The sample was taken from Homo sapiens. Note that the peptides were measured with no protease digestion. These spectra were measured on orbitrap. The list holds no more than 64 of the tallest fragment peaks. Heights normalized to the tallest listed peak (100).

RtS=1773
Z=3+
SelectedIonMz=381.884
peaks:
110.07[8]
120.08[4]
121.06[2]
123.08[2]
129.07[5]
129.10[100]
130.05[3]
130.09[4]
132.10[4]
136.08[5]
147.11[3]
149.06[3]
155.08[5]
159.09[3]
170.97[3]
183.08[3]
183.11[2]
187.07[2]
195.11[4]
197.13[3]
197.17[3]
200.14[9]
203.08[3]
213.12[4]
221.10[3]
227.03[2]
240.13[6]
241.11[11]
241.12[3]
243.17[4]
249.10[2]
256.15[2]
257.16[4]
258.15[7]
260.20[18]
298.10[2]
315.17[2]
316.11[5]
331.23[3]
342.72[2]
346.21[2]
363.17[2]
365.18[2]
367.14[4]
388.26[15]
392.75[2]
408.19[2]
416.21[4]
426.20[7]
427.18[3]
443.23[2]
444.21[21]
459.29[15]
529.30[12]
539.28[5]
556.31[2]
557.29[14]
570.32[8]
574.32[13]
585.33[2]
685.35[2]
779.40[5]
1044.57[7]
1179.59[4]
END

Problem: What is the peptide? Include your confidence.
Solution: KEGEIQAGAKL (prob. 0.99)

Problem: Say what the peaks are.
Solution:
121.06 b2-NH3++
132.10 y1
240.13 b2-H2O
241.12 b2-NH3
243.17 y2-NH3
257.16 GAK internal
258.15 b2
260.20 y2
298.10 EGE-H2O internal
315.17 b3
316.11 EGE internal
331.23 y3
388.26 y4
416.21 a4
426.20 b4-H2O
427.18 b4-NH3
444.21 b4
459.29 y5
529.30 a5
539.28 b5-H2O
557.29 b5
570.32 y6-NH3
685.35 b6